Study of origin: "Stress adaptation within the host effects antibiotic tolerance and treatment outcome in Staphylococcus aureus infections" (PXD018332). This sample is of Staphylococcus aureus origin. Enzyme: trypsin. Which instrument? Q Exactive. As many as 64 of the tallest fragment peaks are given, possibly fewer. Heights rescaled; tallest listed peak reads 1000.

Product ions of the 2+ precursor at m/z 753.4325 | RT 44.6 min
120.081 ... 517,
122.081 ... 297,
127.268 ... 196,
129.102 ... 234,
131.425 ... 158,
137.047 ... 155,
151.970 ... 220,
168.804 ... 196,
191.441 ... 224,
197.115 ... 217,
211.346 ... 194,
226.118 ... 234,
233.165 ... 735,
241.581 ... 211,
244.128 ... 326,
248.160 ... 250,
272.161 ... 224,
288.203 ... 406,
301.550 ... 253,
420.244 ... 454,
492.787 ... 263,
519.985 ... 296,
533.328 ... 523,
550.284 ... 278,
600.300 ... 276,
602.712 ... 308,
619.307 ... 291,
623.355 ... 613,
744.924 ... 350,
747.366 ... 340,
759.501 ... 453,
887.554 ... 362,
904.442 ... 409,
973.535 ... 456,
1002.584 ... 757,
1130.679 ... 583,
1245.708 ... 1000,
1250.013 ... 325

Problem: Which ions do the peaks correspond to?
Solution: y(2) +TK (248.160); y(4) +AT (420.244); y(5) +I (533.328); y(7) +II (759.501); y(8) +Q (887.554); y(9) +D (1002.584); y(10) +K (1130.679); y(11) +D (1245.708); y(11)(2+) (623.355); b(5) (619.307); b(6) +Q (747.366); b(8) +II (973.535); y(1)-H2O (129.102); y(9)-H2O(2+) (492.787); a(2) (233.165); precursor-NH3(2+) (744.924); int. DK (244.128); imm(F) (120.081)

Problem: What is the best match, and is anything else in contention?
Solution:
  FIDKDQIIIATTK (very strong, 99%)

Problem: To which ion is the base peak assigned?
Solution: Ion y(11) is the peak at m/z 1245.708: the last 11 residues (DKDQIIIATTK), charge 1+.

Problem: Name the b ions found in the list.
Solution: b5, b6 and b8.

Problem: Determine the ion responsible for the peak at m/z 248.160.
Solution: It is y(2) at m/z 248.160: the last 2 residues (TK), charge 1+.

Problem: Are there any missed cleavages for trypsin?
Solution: The missed-cleavage count is 1, with no cut after K4.